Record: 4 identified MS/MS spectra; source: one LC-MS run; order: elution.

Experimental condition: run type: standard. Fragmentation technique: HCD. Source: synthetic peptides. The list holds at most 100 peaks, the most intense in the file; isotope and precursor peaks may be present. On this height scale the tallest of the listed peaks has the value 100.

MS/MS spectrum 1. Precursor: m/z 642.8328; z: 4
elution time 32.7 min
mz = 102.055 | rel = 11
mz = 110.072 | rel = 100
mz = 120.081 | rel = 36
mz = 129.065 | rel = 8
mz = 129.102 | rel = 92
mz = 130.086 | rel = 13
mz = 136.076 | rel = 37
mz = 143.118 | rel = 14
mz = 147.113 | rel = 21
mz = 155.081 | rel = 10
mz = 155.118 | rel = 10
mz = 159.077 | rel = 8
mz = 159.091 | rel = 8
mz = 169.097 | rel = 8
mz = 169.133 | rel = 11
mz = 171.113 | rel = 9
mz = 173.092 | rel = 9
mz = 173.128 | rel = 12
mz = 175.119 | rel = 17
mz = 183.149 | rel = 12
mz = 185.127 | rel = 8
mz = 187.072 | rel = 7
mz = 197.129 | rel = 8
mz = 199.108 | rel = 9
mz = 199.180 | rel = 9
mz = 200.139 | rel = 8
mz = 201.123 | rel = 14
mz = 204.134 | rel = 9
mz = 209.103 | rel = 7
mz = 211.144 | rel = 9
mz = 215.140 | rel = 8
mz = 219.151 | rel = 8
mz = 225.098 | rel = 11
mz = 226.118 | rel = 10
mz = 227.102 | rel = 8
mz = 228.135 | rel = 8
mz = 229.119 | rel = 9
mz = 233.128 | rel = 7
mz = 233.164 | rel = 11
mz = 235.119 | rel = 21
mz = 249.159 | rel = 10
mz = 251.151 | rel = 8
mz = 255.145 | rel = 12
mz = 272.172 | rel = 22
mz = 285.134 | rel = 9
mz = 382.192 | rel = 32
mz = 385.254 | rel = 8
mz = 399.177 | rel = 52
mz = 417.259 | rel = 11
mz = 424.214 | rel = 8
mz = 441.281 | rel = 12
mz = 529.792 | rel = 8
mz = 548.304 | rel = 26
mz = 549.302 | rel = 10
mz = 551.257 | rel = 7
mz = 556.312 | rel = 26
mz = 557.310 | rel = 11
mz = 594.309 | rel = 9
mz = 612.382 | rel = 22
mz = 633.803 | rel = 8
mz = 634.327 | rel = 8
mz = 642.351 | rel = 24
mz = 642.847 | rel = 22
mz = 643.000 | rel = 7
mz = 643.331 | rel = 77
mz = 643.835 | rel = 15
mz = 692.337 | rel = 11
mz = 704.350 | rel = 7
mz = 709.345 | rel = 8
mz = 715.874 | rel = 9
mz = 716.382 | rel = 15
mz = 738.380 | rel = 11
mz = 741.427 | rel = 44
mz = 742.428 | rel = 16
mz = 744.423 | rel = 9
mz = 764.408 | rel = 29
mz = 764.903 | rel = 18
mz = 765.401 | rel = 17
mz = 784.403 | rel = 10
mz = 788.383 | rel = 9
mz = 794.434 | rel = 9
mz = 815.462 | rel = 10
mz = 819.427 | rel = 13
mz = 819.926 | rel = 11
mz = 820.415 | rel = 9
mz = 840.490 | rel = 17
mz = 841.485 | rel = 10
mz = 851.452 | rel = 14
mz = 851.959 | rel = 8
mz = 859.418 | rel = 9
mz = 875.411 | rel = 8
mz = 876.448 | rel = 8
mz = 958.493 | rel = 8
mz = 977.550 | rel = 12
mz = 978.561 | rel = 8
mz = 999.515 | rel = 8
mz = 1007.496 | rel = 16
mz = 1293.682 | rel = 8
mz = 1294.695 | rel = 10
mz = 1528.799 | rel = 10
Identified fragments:
175.119,y1 +R
272.172,y2 +P
385.254,y3 +L
612.382,y5 +NL
741.427,y6 +E
840.490,y7 +V
977.550,y8 +H
1293.682,y11 +STQ
715.874,y12++ +H
764.408,y13++ +P
200.139,b2 +KA
441.281,b5 +AGI
556.312,b6 +D
784.403,b8 +PM
255.145,y2-NH3
819.427,y14-H2O++
551.257,int(PHSTQ)
102.055,immonium E
110.072,immonium H
557.310,b6 M+1
716.382,y12++ M+1
742.428,y6 M+1
764.903,y13++ M+1
765.401,y13++ M+2
819.926,y14-H2O++ M+1
978.561,y8 M+1
1294.695,y11 M+1
Top hit: KAAGIDPMEQPHSTQHVENLLPR, 0.99

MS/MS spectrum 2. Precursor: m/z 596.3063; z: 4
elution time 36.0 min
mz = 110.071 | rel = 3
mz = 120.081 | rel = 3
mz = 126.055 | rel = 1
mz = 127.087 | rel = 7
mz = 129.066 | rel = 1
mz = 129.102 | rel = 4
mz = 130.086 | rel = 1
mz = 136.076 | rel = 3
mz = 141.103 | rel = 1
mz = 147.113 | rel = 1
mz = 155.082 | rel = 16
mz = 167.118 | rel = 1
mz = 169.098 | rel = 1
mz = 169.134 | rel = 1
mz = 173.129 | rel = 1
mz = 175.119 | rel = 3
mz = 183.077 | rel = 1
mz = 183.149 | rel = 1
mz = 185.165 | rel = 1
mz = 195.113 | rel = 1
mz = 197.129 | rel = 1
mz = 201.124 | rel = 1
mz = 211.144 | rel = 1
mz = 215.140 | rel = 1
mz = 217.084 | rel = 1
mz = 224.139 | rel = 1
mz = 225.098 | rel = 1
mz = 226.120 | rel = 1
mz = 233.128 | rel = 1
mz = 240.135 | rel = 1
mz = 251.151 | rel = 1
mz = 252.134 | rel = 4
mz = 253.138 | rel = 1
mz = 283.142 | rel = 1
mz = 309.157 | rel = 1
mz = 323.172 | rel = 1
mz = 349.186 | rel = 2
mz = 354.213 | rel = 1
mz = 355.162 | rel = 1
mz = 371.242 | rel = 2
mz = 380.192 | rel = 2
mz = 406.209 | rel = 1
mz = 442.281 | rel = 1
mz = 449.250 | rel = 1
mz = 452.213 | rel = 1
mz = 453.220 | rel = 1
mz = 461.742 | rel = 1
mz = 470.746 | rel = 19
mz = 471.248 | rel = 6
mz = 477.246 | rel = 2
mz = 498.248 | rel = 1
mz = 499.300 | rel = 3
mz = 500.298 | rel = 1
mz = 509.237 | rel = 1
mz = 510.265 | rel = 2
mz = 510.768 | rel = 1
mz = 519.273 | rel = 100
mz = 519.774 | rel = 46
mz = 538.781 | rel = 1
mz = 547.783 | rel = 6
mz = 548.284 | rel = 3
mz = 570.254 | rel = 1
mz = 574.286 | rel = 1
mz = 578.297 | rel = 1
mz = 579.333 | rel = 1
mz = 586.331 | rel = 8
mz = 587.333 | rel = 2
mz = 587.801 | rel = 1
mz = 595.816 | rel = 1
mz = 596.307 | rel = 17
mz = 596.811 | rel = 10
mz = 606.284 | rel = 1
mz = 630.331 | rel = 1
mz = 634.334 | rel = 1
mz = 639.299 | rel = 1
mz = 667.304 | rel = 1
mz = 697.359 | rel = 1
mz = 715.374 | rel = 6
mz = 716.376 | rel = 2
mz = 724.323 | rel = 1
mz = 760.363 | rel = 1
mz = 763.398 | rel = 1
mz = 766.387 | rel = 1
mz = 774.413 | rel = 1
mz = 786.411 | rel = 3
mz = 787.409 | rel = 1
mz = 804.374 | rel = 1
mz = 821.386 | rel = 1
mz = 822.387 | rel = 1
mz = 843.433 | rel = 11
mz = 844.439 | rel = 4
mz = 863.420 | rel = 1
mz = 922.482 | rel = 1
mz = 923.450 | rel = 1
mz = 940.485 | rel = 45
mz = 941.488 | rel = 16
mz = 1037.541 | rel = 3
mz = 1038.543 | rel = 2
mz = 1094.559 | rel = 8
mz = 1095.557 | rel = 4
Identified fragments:
175.119,y1 +R
371.242,y3 +PV
442.281,y4 +A
499.300,y5 +G
586.331,y6 +S
715.374,y7 +E
786.411,y8 +A
843.433,y9 +G
940.485,y10 +P
470.746,y10++
1037.541,y11 +P
519.273,y11++
1094.559,y12 +G
547.783,y12++
354.213,y3-NH3
697.359,y7-H2O
349.186,y7-H2O++
922.482,y10-H2O
923.450,y10-NH3
461.742,y10-H2O++
510.265,y11-H2O++
538.781,y12-H2O++
587.801,y13-NH3++
596.307,prec++++
127.087,int(PG-CO)
129.066,int(GA)
141.103,int(AP-CO)
155.082,int(PG)
167.118,int(PP-CO)
169.098,int(AP)
169.134,int(VP-CO)
173.129,int(TV-CO)
195.113,int(PP)
197.129,int(VP)
201.124,int(TV)
215.140,int(LT)
217.084,int(ES)
226.120,int(PGA)
252.134,int(PGP)
309.157,int(GPPG)
323.172,int(PPGA)
355.162,int(PGAE)
406.209,int(PGPPG)
452.213,int(PPGAE)
477.246,int(PGPPGA)
136.076,immonium Y
253.138,int(PGP) M+1
453.220,int(PPGAE) M+1
471.248,y10++ M+1
510.768,y11-H2O++ M+1
519.774,y11++ M+1
548.284,y12++ M+1
587.333,y6 M+1
716.376,y7 M+1
787.409,y8 M+1
844.439,y9 M+1
941.488,y10 M+1
1038.543,y11 M+1
1095.557,y12 M+1
Top hit: VDRSC(cam)PYLTVPGPPGAESGAPVR, 0.90

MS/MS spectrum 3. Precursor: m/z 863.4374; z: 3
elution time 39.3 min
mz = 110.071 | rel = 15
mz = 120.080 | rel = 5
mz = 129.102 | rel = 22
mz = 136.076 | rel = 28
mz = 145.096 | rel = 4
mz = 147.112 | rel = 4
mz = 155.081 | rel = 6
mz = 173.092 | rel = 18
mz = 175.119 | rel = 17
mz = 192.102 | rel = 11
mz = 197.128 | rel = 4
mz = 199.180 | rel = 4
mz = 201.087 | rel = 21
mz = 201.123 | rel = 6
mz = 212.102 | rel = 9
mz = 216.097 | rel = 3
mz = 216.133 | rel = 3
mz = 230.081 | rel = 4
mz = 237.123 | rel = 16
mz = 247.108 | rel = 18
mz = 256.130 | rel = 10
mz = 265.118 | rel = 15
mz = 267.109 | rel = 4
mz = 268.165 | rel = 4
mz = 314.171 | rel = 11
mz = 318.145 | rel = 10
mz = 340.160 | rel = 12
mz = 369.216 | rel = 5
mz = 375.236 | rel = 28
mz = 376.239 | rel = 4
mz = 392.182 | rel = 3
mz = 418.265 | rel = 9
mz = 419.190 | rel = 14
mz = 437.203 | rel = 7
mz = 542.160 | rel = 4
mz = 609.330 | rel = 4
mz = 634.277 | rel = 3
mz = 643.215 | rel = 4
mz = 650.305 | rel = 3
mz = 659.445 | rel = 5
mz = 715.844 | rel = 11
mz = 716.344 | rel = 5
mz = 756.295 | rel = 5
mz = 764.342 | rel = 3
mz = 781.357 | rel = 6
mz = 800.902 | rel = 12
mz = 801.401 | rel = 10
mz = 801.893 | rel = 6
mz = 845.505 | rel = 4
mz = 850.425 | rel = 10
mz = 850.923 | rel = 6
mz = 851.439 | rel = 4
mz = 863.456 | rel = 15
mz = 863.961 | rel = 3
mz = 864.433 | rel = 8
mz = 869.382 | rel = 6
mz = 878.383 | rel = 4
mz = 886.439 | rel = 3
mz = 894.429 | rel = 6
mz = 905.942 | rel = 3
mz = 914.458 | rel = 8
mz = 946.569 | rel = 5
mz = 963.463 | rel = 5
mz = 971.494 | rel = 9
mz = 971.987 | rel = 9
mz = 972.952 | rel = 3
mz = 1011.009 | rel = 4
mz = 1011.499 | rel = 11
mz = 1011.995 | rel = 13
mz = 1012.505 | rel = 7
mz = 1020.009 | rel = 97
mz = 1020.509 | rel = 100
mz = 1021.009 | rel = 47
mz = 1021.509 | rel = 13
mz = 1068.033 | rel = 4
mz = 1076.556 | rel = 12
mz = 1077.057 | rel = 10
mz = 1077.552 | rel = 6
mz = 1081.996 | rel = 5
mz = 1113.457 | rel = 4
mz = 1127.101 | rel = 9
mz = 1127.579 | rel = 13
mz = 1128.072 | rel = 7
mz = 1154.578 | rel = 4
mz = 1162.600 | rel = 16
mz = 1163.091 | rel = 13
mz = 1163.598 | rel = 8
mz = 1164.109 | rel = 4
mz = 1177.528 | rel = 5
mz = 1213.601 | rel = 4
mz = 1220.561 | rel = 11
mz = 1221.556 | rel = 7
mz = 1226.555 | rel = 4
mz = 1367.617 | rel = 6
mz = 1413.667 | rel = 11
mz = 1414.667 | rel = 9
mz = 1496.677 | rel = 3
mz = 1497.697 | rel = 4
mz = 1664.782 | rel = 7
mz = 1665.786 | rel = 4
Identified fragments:
175.119,y1 +R
375.236,y3 +SL
650.305,y5 +C(cam)D
764.342,y6 +N
878.383,y7 +N
1177.528,y10 +GLE
715.844,y12++ +PR
800.902,y14++ +GI
850.425,y15++ +V
914.458,y16++ +Q
971.494,y17++ +N
1020.009,y18++ +P
1076.556,y19++ +L
1162.600,y21++ +AT
265.118,b2 +YT
437.203,b4 +AT
1413.667,y12-NH3
905.942,y16-NH3++
1011.009,y18-H2O++
1011.499,y18-NH3++
1068.033,y19-NH3++
247.108,b2-H2O
318.145,b3-H2O
419.190,b4-H2O
237.123,a2
145.096,int(TA-CO)
155.081,int(TA-H2O)
173.092,int(TA)
201.123,int(SL)
212.102,int(PN)
268.165,int(GIP)
340.160,int(PNQ)
136.076,immonium Y
376.239,y3 M+1
716.344,y12++ M+1
801.401,y14++ M+1
850.923,y15++ M+1
971.987,y17++ M+1
1011.995,y18-NH3++ M+1
1012.505,y18-NH3++ M+2
1020.509,y18++ M+1
1021.009,y18++ M+2
1021.509,y18++ M+3
1077.057,y19++ M+1
1077.552,y19++ M+2
1414.667,y12-NH3 M+1
Top hit: YTATLPNQVGIPRGLENNC(cam)DSLR, 0.99

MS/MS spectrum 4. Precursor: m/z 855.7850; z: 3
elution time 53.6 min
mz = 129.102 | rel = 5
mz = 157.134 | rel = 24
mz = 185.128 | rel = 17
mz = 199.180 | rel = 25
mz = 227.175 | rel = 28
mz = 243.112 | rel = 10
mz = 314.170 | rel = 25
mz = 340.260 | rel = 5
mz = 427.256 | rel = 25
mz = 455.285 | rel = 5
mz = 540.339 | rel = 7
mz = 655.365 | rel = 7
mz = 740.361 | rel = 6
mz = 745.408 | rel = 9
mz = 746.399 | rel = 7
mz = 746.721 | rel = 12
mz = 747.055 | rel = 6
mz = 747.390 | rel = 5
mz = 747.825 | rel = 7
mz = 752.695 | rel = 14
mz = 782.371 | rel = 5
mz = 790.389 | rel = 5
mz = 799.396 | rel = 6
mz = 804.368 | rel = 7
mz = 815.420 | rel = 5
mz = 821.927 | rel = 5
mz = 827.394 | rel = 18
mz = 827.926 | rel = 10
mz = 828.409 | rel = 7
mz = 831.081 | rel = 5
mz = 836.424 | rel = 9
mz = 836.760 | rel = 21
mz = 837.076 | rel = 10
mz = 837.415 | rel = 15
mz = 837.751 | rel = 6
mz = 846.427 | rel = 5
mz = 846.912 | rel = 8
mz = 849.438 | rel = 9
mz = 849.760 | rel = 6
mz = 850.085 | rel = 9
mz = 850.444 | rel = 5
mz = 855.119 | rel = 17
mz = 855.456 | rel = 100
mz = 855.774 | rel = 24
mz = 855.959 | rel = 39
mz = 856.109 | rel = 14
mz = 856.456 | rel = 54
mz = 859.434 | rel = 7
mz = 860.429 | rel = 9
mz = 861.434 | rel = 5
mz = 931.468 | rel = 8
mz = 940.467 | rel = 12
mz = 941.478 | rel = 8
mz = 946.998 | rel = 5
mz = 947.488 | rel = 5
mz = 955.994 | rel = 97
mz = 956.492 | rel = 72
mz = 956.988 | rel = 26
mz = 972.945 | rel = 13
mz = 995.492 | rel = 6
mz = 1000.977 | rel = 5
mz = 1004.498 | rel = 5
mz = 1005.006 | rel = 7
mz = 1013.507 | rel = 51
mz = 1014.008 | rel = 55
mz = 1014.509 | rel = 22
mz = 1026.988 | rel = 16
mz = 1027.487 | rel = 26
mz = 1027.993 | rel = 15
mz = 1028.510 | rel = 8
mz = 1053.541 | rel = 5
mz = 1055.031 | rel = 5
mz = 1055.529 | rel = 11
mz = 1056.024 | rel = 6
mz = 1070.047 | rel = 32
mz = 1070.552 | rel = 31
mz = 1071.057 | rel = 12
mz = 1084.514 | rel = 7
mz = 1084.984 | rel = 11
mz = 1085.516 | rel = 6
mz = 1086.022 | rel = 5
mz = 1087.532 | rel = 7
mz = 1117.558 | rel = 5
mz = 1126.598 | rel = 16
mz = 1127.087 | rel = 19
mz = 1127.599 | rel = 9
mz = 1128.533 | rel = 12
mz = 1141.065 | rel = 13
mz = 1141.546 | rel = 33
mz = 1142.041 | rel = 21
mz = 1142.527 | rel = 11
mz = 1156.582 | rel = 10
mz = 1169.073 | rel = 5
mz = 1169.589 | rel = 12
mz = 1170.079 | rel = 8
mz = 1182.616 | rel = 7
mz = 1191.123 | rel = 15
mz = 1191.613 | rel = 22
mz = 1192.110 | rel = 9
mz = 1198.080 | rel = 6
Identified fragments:
859.434,y7
1087.532,y9 +PM
955.994,y17++
1013.507,y18++ +D
1070.047,y19++ +L
1126.598,y20++ +L
1191.123,y21++ +E
185.128,b2 +AI
314.170,b3 +E
427.256,b4 +L
540.339,b5 +L
655.365,b6 +D
129.102,y1-H2O
946.998,y17-H2O++
1004.498,y18-H2O++
1005.006,y18-NH3++
1182.616,y21-NH3++
157.134,a2
956.492,y17++ M+1
956.988,y17++ M+2
1014.008,y18++ M+1
1014.509,y18++ M+2
1070.552,y19++ M+1
1071.057,y19++ M+2
Top hit: AIELLDPTASRLPTPMPWDLSNK, 0.90